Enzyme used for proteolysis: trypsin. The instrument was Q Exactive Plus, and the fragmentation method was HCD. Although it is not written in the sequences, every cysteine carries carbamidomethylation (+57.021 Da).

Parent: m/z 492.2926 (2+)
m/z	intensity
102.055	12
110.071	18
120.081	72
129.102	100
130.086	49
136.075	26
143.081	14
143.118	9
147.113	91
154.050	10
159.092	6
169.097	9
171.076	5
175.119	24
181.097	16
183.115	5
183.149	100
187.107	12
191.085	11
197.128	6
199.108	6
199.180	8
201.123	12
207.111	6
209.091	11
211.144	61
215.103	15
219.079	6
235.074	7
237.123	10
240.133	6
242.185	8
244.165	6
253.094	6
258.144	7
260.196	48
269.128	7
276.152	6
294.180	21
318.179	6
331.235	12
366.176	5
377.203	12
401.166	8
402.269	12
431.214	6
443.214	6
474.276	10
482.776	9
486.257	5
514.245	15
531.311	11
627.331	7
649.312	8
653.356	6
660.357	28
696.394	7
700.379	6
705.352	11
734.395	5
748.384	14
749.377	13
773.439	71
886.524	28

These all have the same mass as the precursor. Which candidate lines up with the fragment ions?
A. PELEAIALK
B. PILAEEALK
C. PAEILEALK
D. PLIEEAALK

(D)
The counts of b and y ions that match are 5 for A, 8 for B, 6 for C and 10 for D.

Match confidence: firm
Matched peaks:
ion	m/z
y1 +K	147.113
y2 +L	260.196
y3 +A	331.235
y4 +A	402.269
y5 +E	531.311
y6 +E	660.357
y7 +I	773.439
y8 +L	886.524
b2 +PL	211.144
b6	653.356
y1-H2O	129.102
y1-NH3	130.086
y2-H2O	242.185
a2	183.149
int. AA	143.081
int. EEAA	401.166
int. IEEA	443.214
immonium E	102.055